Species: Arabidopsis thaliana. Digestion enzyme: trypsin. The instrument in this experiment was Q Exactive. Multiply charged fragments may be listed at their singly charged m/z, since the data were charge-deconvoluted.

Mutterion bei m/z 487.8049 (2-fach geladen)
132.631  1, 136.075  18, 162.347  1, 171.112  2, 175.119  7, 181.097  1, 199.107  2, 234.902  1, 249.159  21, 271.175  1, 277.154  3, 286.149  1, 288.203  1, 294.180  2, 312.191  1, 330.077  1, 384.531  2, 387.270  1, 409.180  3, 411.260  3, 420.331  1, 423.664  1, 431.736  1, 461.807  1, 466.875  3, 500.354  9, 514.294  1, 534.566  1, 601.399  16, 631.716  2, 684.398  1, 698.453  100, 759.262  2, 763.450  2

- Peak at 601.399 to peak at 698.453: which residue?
  The observed gap, 97.054, agrees with the residue mass of proline (P), 97.053.

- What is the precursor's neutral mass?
  973.595 Da. Working: subtract the proton mass 1.00728 from the m/z, then multiply by 2.

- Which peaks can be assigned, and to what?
  136.075 -> imm Y, 171.112 -> PT-CO internal, 175.119 -> y1, 181.097 -> PT-H2O internal, 199.107 -> PT internal, 249.159 -> a2, 271.175 -> y2-NH3, 277.154 -> b2, 288.203 -> y2, 294.180 -> PTL-H2O internal, 312.191 -> PTL internal, 387.270 -> y3, 411.260 -> PTLV internal, 500.354 -> y4, 601.399 -> y5, 698.453 -> y6

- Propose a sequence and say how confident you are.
  IYPTLVIR, near certain

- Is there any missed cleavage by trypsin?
  Missed cleavages: none.

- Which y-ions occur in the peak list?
  y1, y2, y3, y4, y5 and y6.

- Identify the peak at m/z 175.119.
  The peak at m/z 175.119 is assigned to y1, which represents the last residue (R), charge 1+.